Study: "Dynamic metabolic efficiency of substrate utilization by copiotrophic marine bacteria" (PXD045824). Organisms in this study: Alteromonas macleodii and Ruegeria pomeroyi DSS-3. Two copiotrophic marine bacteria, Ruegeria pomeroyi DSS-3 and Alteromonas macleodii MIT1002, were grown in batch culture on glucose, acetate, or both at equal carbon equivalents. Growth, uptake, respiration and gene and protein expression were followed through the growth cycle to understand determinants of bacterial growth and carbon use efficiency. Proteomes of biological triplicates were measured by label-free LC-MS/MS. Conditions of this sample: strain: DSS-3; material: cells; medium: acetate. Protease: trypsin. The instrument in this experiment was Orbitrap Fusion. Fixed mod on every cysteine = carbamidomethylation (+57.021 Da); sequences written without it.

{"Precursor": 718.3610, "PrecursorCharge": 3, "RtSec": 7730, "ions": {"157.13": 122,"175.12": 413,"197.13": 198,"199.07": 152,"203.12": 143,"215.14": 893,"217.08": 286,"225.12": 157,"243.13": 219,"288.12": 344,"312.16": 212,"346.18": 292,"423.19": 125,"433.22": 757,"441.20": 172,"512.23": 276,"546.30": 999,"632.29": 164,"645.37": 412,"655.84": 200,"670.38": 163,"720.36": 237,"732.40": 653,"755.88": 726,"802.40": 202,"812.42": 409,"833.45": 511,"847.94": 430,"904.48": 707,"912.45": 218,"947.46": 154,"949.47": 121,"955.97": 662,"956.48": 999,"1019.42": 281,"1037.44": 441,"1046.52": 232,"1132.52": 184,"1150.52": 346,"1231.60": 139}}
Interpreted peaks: 175.12 is y1 +R; 346.18 is y3 +GN; 433.22 is y4 +S; 546.30 is y5 +L; 645.37 is y6 +V; 732.40 is y7 +S; 833.45 is y8 +T; 904.48 is y9 +A; 655.84 is y13^2; 720.36 is y14^2 +E; 755.88 is y15^2 +A; 812.42 is y16^2 +I; 847.94 is y17^2 +A; 912.45 is y18^2 +E; 955.97 is y19^2 +S; 243.13 is b2 +EL; 1037.44 is b10; 1150.52 is b11 +L; 947.46 is y19-NH3^2; 225.12 is b2-H2O; 312.16 is b3-H2O; 441.20 is b4-H2O; 512.23 is b5-H2O; 1019.42 is b10-H2O; 1132.52 is b11-H2O; 215.14 is a2; 199.07 is int SE-H2O; 217.08 is int SE; 288.12 is int SEA; 956.48 is y19^2 iso1
Leading candidate: ELSEAIAEGDLVATSVLSGNR plus a sodium ion in place of a proton (+21.982 Da), site not determined (0.45); alternatively EISEAIAEGDLVATSVLSGNR plus a sodium ion in place of a proton (+21.982 Da), site not determined (0.45)
Leucine and isoleucine cannot be told apart here.
Observed mass: 2152.061 Da